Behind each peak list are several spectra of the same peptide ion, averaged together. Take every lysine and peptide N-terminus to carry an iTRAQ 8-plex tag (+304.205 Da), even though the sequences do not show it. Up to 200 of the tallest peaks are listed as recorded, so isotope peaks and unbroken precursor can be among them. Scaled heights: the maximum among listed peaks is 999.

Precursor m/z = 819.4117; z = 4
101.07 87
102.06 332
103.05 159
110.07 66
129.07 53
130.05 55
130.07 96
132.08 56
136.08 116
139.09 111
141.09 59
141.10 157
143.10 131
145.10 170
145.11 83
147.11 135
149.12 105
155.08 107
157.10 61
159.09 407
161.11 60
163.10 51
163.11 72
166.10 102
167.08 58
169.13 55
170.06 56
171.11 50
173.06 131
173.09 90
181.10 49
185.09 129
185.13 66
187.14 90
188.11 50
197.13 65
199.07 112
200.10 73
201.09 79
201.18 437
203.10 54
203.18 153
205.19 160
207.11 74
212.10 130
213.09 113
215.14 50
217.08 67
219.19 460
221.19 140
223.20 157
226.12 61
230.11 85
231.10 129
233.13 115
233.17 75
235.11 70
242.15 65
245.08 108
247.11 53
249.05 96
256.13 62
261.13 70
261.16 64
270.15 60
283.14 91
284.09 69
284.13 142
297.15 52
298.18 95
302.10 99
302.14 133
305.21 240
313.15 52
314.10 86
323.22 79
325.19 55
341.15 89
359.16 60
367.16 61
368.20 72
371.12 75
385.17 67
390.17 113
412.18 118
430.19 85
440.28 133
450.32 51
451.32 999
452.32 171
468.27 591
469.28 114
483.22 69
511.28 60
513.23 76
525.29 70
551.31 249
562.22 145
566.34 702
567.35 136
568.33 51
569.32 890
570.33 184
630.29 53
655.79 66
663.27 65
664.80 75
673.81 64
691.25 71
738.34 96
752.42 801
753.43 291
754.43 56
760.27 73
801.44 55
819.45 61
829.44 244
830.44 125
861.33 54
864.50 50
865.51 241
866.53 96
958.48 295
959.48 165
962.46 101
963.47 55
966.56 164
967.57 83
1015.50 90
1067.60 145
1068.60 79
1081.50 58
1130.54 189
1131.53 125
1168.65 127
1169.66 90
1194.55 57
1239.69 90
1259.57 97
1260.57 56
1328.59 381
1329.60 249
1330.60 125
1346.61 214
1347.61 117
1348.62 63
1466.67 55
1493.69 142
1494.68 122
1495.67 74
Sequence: YTPYEGDESFLAGATEATTTLWDK, 0.99
Intensity explained: 70%; Protein match: Formate acetyltransferase 1 (pflB, P09373); Residues: 34-57; Order not shown by the fragments: P3-Y4, L11-E16
Peak assignments:
* 451.32 = y1+
* 566.34 = y2+
* 752.42 = y3+
* 865.51 = y4+
* 966.56 = y5+
* 1067.60 = y6+
* 1168.65 = y7+
* 1239.69 = y8+
* 468.27 = b1+
* 569.32 = b2+
* 829.44 = b4+
* 958.48 = b5+
* 1015.50 = b6+
* 1130.54 = b7+
* 1259.57 = b8+
* 1346.61 = b9+
* 1493.69 = b10+
* 368.20 = y3-NH3++
* 551.31 = b2-H2O+
* 1328.59 = b9-H2O+
* 440.28 = a1+
* 801.44 = a4+
* 101.07 = internal AG-CO
* 129.07 = internal AG
* 145.10 = internal AT-CO
* 155.08 = internal AT-H2O
* 173.06 = internal GD
* 173.09 = internal AT
* 185.09 = internal TT-H2O
* 185.13 = internal LA
* 187.14 = internal TL-CO
* 197.13 = internal TL-H2O
* 199.07 = internal ES-H2O
* 200.10 = internal AGA
* 201.09 = internal EA
* 203.10 = internal TT
* 207.11 = internal SF-CO
* 212.10 = internal GAT-H2O
* 213.09 = internal TE-H2O
* 215.14 = internal TL
* 217.08 = internal ES
* 230.11 = internal GAT
* 231.10 = internal TE
* 233.13 = internal PY-CO
* 233.17 = internal FL-CO
* 235.11 = internal SF
* 242.15 = internal LAG
* 245.08 = internal DE
* 261.13 = internal PY
* 261.16 = internal FL
* 284.09 = internal EGD-H2O
* 284.13 = internal ATE-H2O
* 302.10 = internal EGD
* 302.14 = internal ATE
* 359.16 = internal GATE
* 390.17 = internal PYE
* 562.22 = internal PYEGD
* 691.25 = internal PYEGDE
* 102.06 = Imm-E
* 136.08 = Imm-Y
* 159.09 = Imm-W
* 305.21 = whole tag
* 452.32 = y1+ isotope
* 469.28 = b1+ isotope
* 567.35 = y2+ isotope
* 570.33 = b2+ isotope
* 753.43 = y3+ isotope
* 754.43 = y3+ 2nd isotope
* 830.44 = b4+ isotope
* 866.53 = y4+ isotope
* 959.48 = b5+ isotope
* 967.57 = y5+ isotope
* 1068.60 = y6+ isotope
* 1131.53 = b7+ isotope
* 1169.66 = y7+ isotope
* 1260.57 = b8+ isotope
* 1329.60 = b9-H2O+ isotope
* 1330.60 = b9-H2O+ 2nd isotope
* 1347.61 = b9+ isotope
* 1348.62 = b9+ 2nd isotope
* 1494.68 = b10+ isotope
* 1495.67 = b10+ 2nd isotope

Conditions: The origin of the sample is Escherichia coli. The experiment used HCD for fragmentation.